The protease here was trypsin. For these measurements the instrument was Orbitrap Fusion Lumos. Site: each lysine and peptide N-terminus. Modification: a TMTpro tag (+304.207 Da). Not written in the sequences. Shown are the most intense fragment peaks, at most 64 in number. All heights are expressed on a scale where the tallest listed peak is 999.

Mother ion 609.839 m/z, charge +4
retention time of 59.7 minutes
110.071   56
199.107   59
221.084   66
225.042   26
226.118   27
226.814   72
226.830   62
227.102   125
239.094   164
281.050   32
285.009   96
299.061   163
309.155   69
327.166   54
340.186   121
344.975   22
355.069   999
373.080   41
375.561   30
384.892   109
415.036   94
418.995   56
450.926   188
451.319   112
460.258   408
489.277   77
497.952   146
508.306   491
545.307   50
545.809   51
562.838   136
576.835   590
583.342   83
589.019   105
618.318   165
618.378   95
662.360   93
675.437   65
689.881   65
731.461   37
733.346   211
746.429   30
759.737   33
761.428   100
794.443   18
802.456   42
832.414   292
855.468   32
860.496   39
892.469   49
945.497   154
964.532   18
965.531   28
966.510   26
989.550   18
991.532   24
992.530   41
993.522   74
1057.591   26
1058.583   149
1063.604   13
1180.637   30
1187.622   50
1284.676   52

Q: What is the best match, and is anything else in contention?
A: KYDHPELIVDESNLR
Assignment confidence: secure, 99%

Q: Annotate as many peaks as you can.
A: 576.835 b4^2; 508.306 b3^2; 460.258 b6^3; 832.414 y7; 733.346 y6; 618.318 y5; 945.497 y8; 1058.583 y9; 497.952 b7^3; 227.102 internal PE; 340.186 internal PEL; 384.892 b4^3; 489.277 y4; 689.881 b6^2; 199.107 internal PE-CO; 110.071 immonium H; 1284.676 y11; 1187.622 y10; 746.429 b7^2; 965.531 b11-H2O^2

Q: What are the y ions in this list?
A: y4, y5, y6, y7, y8, y9, y10 and y11.